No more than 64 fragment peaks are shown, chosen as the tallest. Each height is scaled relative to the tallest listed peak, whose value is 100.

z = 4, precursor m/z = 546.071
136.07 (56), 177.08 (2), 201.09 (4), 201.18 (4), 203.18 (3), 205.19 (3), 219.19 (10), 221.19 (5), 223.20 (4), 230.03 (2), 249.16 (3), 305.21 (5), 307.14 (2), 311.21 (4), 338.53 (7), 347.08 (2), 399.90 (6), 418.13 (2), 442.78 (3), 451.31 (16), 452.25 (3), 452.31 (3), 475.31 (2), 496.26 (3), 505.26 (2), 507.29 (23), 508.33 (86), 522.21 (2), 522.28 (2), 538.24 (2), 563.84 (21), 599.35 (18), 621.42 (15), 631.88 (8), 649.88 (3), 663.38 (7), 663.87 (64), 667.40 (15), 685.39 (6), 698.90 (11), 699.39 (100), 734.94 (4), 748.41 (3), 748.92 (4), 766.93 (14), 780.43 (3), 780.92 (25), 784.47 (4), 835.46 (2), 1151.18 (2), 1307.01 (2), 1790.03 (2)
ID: (+304.21)-M(+15.99)K(+304.21)EIAEAYLGK(+304.21) 99%
Modified residues: an iTRAQ 8-plex tag on the N-terminus, oxidation on M1, an iTRAQ 8-plex tag on K2 and an iTRAQ 8-plex tag on K11; Share of listed intensity explained: 74%; Cleavages seen: 10 of 10; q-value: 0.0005; Organism: Phaeodactylum tricornutum; Measured neutral mass: 2180.255 Da
Peak assignments: b7^2+ (699.39) | y2 (508.33) | b6^2+ (663.87) | imm Y (136.07) | b8^2+ (780.92) | b3^2+ (507.29) | b4^2+ (563.84) | b5^2+ (599.35) | y1 (451.31) | y3 (621.42) | intact tag (305.21) | y4 (784.47) | internal AE (201.09) | y3^2+ (311.21) | b1 (452.25) | b2^2+ (442.78)

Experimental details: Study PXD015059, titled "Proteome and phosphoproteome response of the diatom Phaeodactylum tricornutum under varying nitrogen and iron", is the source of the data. The sample under study is from Phaeodactylum tricornutum. Sample details: material: cells. The digestion used trypsin. Mass spectrometer used: LTQ Orbitrap Velos.